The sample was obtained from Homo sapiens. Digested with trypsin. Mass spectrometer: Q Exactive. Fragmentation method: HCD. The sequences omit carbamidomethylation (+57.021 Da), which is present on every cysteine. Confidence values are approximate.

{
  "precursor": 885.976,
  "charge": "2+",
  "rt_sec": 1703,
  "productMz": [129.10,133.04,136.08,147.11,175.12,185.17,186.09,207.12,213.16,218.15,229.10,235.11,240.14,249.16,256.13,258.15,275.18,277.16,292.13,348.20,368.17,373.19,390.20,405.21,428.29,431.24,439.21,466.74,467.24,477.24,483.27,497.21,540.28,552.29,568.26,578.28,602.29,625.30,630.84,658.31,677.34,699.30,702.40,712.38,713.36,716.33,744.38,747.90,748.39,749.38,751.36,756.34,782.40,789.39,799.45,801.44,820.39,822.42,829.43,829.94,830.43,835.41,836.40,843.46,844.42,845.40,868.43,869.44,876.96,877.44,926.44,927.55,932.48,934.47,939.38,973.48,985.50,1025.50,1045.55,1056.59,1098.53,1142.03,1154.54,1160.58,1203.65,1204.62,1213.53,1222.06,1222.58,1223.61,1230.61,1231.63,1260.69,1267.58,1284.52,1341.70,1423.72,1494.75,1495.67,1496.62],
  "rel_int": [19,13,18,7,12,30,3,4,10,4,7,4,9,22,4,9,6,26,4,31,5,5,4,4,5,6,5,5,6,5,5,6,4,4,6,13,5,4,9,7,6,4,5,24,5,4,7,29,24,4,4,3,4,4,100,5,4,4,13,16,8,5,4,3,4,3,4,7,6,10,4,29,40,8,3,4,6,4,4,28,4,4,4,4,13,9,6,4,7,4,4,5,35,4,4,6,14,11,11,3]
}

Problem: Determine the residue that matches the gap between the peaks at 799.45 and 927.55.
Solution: Observed 128.10, residue mass 128.09, matched to lysine (K).

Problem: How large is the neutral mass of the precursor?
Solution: Take the m/z, subtract 1.00728, multiply what remains by 2, and you get 1769.937 Da.

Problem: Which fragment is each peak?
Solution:
y1 175.12
y3 431.24
y6 702.40
y7 799.45
y8 927.55
y9 1056.59
y10 1203.65
y11 1260.69
y11 2+ 630.84
y12 1423.72
y12 2+ 712.38
y13 1494.75
y13 2+ 747.90
y14 2+ 829.43
b2 277.16
b3 348.20
a2 249.16
p-H2O 2+ 876.96
p-NH3 2+ 877.44
int PSA 256.13
int AYG 292.13
int YGFE 497.21
Y immonium 136.08
y14 2+ isotope 829.94

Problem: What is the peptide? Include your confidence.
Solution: IYAYGFEKPSAIQQR 99%

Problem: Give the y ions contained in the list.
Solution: y1, y3, y6, y7, y8, y9, y10, y11, y12, y13 and y14.

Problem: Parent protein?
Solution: Eukaryotic initiation factor 4A-I (EIF4A1, P60842), residues 47 to 61 (other genes whose proteins hold it: 2).

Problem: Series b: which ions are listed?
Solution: b2 and b3.

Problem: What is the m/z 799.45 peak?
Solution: Peak m/z 799.45 -> y7: the last 7 residues (PSAIQQR), charge 1+.